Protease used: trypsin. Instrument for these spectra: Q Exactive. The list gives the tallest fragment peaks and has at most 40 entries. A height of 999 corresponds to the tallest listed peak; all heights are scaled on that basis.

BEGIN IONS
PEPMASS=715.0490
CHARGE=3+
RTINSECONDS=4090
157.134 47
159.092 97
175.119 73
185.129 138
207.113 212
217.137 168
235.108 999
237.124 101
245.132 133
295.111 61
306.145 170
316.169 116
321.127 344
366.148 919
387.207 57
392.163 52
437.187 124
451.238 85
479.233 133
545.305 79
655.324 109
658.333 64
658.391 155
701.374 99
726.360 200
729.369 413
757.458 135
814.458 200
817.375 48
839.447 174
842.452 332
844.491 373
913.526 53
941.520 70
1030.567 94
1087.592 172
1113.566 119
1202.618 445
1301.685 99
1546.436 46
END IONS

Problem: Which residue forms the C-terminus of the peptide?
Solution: Arginine, written R.

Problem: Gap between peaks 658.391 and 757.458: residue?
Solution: The peaks are 99.067 apart, matching valine (V) with residue mass 99.068.

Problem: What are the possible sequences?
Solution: ADRFPAAIVN[Deamidated]GWSVLQIER 99%

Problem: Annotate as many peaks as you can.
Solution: 175.119 y1, 545.305 y4, 658.391 y5, 757.458 y6, 844.491 y7, 1030.567 y8, 1087.592 y9, 1202.618 y10, 1301.685 y11, 658.333 b6, 729.369 b7, 842.452 b8, 941.520 b9, 1113.566 b11, 701.374 a7, 814.458 a8, 913.526 a9, 159.092 Imm-W

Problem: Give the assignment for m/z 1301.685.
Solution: You are looking at y11 at m/z 1301.685, which corresponds to the last 11 residues (VNGWSVLQIER), charge 1+.

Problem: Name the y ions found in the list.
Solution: y1, y4, y5, y6, y7, y8, y9, y10 and y11.

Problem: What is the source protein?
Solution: DNA polymerase III subunit gamma/tau (dnaX, A0A0B7GUA2, Treponema phagedenis), residues 309 to 327.

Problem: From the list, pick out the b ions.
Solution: b6, b7, b8, b9 and b11.